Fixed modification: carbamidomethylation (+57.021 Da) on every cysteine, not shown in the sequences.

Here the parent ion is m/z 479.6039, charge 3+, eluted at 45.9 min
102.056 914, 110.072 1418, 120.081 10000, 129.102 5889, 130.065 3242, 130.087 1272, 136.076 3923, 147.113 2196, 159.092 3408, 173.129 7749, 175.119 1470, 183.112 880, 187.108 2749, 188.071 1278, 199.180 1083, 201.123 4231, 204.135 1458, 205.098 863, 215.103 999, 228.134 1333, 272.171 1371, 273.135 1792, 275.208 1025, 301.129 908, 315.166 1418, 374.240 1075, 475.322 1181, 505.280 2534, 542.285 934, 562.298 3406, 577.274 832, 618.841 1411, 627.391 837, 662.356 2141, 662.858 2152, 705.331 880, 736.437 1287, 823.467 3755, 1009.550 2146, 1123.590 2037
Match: LSINWSNFSLKK (prob. 99%)
Formula: C67H105N17O18
Theoretical neutral mass: 1435.7823 Da
Precursor mass error: +5.2 ppm
Intensity explained: 72%
Protein match: Protein FAM193A (FAM193A, P78312)
Protein's organism: Homo sapiens
Neutral mass: 1435.790 Da
Order taken from the database: N7-F8, S9-L10
Fragment matches: 120.081 [F immonium], 173.129 [a2], 129.102 [y1-H2O], 201.123 [b2], 823.467 [y7], 159.092 [W immonium], 562.298 [y9 2+], 505.280 [y8 2+], 147.113 [y1], 662.858 [y11 2+ M+1], 1009.550 [y8], 662.356 [y11 2+], 1123.590 [y9], 273.135 [internal NW-CO], 315.166 [internal SIN], 618.841 [y10 2+], 228.134 [internal IN], 736.437 [y6], 130.087 [y1-NH3], 475.322 [y4], 275.208 [y2], 301.129 [internal NW], 183.112 [b2-H2O]

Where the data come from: Organism(s): Homo sapiens. Conditions of this sample: strain: HEK293T; medium: DMEM with 10% fetal calf serum and 2 mM glutamine; method: Q Exactive, HCD, label-free. The digesting enzyme was trypsin. Method used for fragmentation: HCD.